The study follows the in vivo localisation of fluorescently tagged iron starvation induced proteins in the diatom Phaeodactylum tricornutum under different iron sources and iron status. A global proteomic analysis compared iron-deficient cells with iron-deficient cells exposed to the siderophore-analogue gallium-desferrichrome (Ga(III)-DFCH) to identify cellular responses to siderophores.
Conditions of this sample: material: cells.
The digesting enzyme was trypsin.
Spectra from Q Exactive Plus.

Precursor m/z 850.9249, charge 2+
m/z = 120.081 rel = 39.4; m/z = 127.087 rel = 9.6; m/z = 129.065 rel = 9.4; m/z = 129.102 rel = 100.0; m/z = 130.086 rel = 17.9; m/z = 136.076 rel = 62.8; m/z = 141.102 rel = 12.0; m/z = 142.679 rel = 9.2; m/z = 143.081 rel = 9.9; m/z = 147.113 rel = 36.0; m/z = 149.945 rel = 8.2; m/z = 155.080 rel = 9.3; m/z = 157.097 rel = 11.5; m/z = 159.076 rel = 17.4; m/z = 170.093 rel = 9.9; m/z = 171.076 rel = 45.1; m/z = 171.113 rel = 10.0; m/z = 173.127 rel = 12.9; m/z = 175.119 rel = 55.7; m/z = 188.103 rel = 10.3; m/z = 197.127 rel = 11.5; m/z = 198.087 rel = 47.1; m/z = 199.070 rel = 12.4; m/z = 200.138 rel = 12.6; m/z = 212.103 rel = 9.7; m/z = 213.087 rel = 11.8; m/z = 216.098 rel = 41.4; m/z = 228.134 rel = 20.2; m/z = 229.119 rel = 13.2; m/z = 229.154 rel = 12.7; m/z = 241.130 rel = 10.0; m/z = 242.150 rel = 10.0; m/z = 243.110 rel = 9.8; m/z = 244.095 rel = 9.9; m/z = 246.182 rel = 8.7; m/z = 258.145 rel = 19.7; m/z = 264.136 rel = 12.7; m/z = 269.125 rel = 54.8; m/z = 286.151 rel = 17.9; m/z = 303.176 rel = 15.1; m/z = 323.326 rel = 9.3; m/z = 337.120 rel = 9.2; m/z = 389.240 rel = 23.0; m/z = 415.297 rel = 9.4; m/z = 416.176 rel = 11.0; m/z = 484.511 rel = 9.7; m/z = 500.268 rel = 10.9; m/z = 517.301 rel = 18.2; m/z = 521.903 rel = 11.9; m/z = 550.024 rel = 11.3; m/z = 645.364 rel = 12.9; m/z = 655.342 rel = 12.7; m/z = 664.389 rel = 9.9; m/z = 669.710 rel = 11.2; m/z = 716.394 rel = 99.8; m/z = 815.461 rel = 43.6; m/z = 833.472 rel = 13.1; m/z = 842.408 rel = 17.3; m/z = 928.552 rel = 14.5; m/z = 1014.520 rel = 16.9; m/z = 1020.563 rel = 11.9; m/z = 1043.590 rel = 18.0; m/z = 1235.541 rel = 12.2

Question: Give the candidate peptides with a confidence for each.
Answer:
* (cam)-ASAENQDLVAQQLEK: 0.90

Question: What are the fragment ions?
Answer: 129.065 -> b1, 129.102 -> y1-H2O, 130.086 -> y1-NH3, 147.113 -> y1, 188.103 -> a2, 198.087 -> b2-H2O, 216.098 -> b2, 258.145 -> y2-H2O, 269.125 -> b3-H2O, 389.240 -> y3, 416.176 -> b4, 500.268 -> y4-NH3, 517.301 -> y4, 645.364 -> y5, 716.394 -> y6, 815.461 -> y7, 842.408 -> precursor-NH3++, 928.552 -> y8, 1043.590 -> y9

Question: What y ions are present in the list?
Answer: y1, y3, y4, y5, y6, y7, y8 and y9.

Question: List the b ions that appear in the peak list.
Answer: b1, b2 and b4.

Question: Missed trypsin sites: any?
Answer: Zero.

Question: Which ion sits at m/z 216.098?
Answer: m/z 216.098 is due to b2, that is, the first 2 residues (AS), charge 1+.